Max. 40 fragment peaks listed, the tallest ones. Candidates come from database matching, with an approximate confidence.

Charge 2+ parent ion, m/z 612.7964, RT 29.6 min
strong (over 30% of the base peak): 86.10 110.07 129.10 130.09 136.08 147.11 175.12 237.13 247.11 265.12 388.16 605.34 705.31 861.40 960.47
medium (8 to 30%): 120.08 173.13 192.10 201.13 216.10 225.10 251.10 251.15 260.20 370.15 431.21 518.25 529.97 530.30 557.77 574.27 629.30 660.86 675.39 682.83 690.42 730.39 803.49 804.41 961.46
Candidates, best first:
  YTVGVMMMHR - 0.99
Modifications: none | Error: +13.8 ppm | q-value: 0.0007 | Species: Homo sapiens | Order not fixed by the main ion series: Y1-T2, G4-V5, M7-H9
Annotation:
mz,ion
175.12,y1
574.27,y4
705.31,y5
861.40,y7
431.21,y7 2+
960.47,y8
265.12,b2
247.11,b2-H2O
237.13,a2
173.13,int. TV-CO
201.13,int. TV
110.07,imm H
136.08,imm Y

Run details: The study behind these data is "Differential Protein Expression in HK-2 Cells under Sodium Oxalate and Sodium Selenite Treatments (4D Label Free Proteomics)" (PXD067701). The sample derives from Homo sapiens. Conditions of this sample: strain: HK-2; material: cells. Proteolysis was carried out with trypsin. Fragmentation by HCD; spectra measured on Q Exactive.